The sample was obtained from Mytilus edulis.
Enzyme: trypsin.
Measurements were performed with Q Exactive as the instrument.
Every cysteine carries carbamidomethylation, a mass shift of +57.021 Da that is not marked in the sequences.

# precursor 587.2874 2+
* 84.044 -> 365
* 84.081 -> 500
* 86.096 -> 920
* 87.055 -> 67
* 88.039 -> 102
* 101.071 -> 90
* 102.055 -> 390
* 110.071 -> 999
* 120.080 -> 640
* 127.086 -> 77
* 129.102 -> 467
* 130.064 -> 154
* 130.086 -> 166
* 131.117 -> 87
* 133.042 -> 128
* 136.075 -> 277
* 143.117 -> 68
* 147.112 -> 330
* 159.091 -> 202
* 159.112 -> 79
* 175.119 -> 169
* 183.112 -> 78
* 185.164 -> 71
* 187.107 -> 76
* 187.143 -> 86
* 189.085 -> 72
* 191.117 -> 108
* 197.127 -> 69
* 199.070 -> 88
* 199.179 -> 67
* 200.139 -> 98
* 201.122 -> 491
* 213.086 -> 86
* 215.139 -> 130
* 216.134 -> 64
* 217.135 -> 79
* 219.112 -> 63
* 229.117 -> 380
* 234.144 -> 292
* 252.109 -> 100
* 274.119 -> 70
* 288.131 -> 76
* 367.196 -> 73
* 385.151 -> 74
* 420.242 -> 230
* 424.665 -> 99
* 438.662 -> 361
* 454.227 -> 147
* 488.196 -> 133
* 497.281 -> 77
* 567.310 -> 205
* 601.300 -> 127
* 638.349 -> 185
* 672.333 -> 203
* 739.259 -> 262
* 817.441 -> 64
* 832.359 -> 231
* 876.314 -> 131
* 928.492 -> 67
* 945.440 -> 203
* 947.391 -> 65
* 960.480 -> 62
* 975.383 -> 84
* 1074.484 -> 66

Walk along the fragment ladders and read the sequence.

The 2+ precursor at m/z 587.2874 corresponds to a neutral mass of 1172.560 Da.

With water plus a proton (19.018) as the starting point, the y ladder from the C-terminus reads:
y1 147.112: +128.094 = K
y3 367.196: +220.084 = a mass that would fit G + Y
y4 454.227: +87.031 = S
y5 601.300: +147.073 = F
y6 672.333: +71.033 = A
y7 832.359: +160.026 = C(+57.02)
y8 945.440: +113.081 = L/I
y9 1074.484: +129.044 = E
From the last y ion up to MH+: 99.08 = V

The steps fix VELCAFS[gap 220.084]K, where a mass stands for residues that they leave open. Mass does not tell L from I, so L stands for either.

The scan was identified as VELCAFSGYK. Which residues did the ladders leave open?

GY weighs 220.085, for the gap of 220.084.
Total: 1172.554 Da calculated, 1172.560 Da from the precursor.

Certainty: high, 90%
Peak assignments: 147.112: y(1), 367.196: y(3), 454.227: y(4), 601.300: y(5), 672.333: y(6), 832.359: y(7), 945.440: y(8), 1074.484: y(9), 229.117: b(2), 129.102: y(1)-H2O, 130.086: y(1)-NH3, 201.122: a(2), 84.044: immonium E-H2O, 84.081: immonium K-NH3, 86.096: immonium L/I, 102.055: immonium E, 120.080: immonium F, 133.042: immonium C(cam), 136.075: immonium Y